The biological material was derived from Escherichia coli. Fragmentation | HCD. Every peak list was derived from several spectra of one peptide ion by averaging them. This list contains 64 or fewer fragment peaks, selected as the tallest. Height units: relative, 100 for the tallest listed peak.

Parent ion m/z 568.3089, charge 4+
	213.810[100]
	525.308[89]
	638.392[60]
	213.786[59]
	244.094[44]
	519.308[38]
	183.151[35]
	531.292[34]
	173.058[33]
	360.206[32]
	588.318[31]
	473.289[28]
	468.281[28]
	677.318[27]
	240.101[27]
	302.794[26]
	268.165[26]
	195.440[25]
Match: GLPLVLLTNYPSQTGQDLANR
Confidence: 60%
Fragment ions:
	213.810[100] <unknown>
	525.308[89] <unknown>
	638.392[60] <unknown>
	213.786[59] <unknown>
	244.094[44] <unknown>
	519.308[38] <unknown>
	183.151[35] <unknown>
	531.292[34] <unknown>
	173.058[33] <unknown>
	360.206[32] <y3>
	588.318[31] <y5>
	473.289[28] <y4>
	468.281[28] <unknown>
	677.318[27] <unknown>
	240.101[27] <unknown>
	302.794[26] <unknown>
	268.165[26] <b3>
	195.440[25] <unknown>